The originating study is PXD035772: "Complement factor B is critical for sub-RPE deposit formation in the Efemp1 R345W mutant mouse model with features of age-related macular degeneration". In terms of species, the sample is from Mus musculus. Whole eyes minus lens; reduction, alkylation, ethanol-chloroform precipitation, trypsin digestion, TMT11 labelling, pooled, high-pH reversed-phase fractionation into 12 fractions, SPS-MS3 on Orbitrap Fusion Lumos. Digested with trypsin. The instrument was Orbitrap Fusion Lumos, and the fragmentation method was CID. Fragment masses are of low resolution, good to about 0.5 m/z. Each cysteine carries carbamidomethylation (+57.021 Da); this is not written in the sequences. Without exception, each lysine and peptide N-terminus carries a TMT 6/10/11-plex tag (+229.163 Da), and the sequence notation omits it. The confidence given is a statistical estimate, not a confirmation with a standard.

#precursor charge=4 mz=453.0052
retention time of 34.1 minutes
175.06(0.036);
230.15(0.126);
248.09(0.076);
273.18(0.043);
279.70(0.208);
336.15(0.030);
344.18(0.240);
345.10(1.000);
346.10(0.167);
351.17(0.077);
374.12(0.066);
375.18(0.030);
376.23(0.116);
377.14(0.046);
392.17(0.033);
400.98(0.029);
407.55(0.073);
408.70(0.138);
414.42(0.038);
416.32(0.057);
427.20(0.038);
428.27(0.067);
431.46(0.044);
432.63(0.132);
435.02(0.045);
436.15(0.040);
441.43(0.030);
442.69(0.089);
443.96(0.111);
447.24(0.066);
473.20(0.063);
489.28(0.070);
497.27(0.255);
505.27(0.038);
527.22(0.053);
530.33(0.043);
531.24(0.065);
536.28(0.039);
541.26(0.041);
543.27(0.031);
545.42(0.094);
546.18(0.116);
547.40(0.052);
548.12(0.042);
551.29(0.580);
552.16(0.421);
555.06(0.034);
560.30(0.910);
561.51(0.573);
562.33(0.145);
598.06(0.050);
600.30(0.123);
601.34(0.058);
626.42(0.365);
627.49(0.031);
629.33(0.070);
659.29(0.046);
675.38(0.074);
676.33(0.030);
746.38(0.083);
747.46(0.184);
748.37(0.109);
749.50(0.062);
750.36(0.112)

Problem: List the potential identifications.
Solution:
1. NKYEEEINRR - 99%

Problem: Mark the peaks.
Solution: 175.06 [y1], 230.15 [y5^3+], 279.70 [y4^2+], 344.18 [b1 or y5^2+], 408.70 [y6^2+], 432.63 [b3^2+], 497.27 [b4^2+], 626.42 [b6^2+]

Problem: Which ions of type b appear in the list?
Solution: b3, b4 and b6.

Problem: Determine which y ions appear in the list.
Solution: y1, y4, y5 and y6.

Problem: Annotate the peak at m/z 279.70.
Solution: You are looking at y4^2+ at m/z 279.70, which corresponds to the last 4 residues (INRR), charge 2+.

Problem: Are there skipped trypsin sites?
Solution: 2 altogether: after K2 and R9.